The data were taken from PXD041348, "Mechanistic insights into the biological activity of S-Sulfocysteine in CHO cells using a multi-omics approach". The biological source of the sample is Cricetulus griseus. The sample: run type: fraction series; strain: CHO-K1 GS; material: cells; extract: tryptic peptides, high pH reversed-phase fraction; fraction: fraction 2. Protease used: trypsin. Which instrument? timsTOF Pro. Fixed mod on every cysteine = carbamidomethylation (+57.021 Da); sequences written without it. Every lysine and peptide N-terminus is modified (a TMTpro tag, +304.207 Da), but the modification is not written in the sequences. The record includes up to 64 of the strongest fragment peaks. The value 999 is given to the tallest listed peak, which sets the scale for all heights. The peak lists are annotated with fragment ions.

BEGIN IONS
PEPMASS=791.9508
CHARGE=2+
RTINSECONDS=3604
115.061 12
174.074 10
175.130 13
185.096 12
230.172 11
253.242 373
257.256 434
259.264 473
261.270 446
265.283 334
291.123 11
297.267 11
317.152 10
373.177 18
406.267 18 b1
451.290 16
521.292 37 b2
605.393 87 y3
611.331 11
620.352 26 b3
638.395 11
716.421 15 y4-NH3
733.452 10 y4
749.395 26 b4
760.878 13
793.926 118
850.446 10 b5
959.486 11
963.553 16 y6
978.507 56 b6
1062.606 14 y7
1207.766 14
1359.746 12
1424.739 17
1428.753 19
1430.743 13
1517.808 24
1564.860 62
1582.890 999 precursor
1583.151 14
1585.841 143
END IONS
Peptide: TDVETQPGK
Conf.: moderate, 80%
Next best: none of these (very low, 20%)
Measured neutral mass: 1581.887 Da